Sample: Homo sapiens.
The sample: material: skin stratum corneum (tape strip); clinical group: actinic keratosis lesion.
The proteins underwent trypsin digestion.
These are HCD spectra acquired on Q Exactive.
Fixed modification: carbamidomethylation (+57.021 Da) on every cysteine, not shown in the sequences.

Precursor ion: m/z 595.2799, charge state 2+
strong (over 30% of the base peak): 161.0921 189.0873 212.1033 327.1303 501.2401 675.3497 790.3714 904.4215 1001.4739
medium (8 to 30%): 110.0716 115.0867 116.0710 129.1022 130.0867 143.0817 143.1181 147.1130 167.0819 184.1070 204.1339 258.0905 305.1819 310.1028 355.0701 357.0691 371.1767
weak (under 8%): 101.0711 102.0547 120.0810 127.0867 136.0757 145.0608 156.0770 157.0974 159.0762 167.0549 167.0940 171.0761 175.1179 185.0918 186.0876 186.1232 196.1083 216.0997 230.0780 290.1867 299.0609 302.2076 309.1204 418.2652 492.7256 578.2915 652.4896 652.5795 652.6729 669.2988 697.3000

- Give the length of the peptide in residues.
  The peptide is 11 residues long.

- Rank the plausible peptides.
  1. TSPNDPCLTGK: 99%

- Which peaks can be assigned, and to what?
  * 147.11 = y1
* 204.13 = y2
* 305.18 = y3
* 418.27 = y4
* 578.29 = y5
* 675.35 = y6
* 790.37 = y7
* 904.42 = y8
* 1001.47 = y9
* 501.24 = y9 2+
* 189.09 = b2
* 129.10 = y1-H2O
* 130.09 = y1-NH3
* 186.12 = y2-H2O
* 492.73 = y9-NH3 2+
* 171.08 = b2-H2O
* 161.09 = a2
* 157.10 = internal SP-CO
* 159.08 = internal TG
* 167.08 = internal SP-H2O
* 184.11 = internal PN-CO
* 185.09 = internal SP
* 212.10 = internal PN
* 230.08 = internal ND
* 258.09 = internal PC
* 327.13 = internal PND
* 371.18 = internal PCL
* 697.30 = internal PNDPCL